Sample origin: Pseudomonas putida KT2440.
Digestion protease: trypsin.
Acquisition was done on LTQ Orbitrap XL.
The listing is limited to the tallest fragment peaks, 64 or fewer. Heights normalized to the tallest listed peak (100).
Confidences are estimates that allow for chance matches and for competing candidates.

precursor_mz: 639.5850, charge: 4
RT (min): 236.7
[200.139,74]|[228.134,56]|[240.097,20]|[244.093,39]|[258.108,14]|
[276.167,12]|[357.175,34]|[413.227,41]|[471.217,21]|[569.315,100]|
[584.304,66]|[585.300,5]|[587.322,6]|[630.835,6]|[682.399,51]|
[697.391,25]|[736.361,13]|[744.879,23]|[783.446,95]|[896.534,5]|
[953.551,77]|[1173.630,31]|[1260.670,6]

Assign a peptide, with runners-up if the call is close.
NLDQLIEQINNSGYGLTLGVHTR
How sure: 0.95
Alternative assignments: NLDQLIQQINDSGYGLTLGVHTR [0.05]
The evidence is split between these peptides.

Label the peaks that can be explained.
200.139 [a2]; 228.134 [b2]; 240.097 [internal EQ-H2O]; 244.093 [internal DQ]; 258.108 [internal EQ]; 276.167 [y2]; 357.175 [internal LDQ]; 413.227 [y3]; 471.217 [b4]; 569.315 [y5]; 584.304 [b5]; 587.322 [y11++]; 630.835 [y12++]; 682.399 [y6]; 697.391 [b6]; 736.361 [y14-NH3++]; 744.879 [y14++]; 783.446 [y7]; 896.534 [y8]; 953.551 [y9]; 1173.630 [y11]; 1260.670 [y12]

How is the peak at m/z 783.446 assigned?
Assignment for m/z 783.446: y7, i.e. the last 7 residues (TLGVHTR), charge 1+.